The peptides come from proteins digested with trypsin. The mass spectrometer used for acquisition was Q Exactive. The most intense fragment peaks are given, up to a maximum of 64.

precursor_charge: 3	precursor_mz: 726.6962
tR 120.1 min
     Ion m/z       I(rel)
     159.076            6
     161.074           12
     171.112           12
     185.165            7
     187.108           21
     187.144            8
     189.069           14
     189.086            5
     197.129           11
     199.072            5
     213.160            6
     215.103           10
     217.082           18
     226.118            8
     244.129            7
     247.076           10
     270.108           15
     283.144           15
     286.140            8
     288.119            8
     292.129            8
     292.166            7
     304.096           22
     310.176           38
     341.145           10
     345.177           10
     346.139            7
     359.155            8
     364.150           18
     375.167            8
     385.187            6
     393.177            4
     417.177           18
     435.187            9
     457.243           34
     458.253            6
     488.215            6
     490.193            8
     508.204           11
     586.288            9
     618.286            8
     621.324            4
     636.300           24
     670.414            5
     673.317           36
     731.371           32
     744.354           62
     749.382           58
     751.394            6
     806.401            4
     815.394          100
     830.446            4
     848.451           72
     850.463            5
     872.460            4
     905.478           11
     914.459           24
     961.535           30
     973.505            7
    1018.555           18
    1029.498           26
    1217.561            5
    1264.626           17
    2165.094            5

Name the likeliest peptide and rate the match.
AGYTDKIVIGMDVAASEFYK
Certainty: 99%

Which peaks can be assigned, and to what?
310.176 (y2) | 457.243 (y3) | 586.288 (y4) | 673.317 (y5) | 744.354 (y6) | 815.394 (y7) | 914.459 (y8) | 1029.498 (y9) | 1217.561 (y11) | 292.129 (b3) | 393.177 (b4) | 508.204 (b5) | 636.300 (b6) | 749.382 (b7) | 848.451 (b8) | 961.535 (b9) | 1018.555 (b10) | 1264.626 (b12) | 292.166 (y2-H2O) | 375.167 (b4-H2O) | 490.193 (b5-H2O) | 618.286 (b6-H2O) | 731.371 (b7-H2O) | 830.446 (b8-H2O) | 159.076 (int(AS)) | 161.074 (int(GM-CO)) | 171.112 (int(IG)) | 185.165 (int(IV-CO)) | 187.108 (int(DV-CO)) | 189.069 (int(GM)) | 189.086 (int(TD-CO)) | 199.072 (int(TD-H2O)) | 213.160 (int(IV)) | 215.103 (int(DV)) | 217.082 (int(TD)) | 244.129 (int(DK)) | 247.076 (int(MD)) | 270.108 (int(ASE-H2O)) | 286.140 (int(DVA)) | 288.119 (int(ASE)) | 304.096 (int(GMD)) | 345.177 (int(TDK)) | 346.139 (int(SEF-H2O)) | 359.155 (int(AASE)) | 364.150 (int(SEF)) | 417.177 (int(IGMD)) | 435.187 (int(ASEF))

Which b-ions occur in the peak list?
b3, b4, b5, b6, b7, b8, b9, b10 and b12.

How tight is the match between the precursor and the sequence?
Since the calculated m/z is 726.6978, the error works out to -2.1 ppm.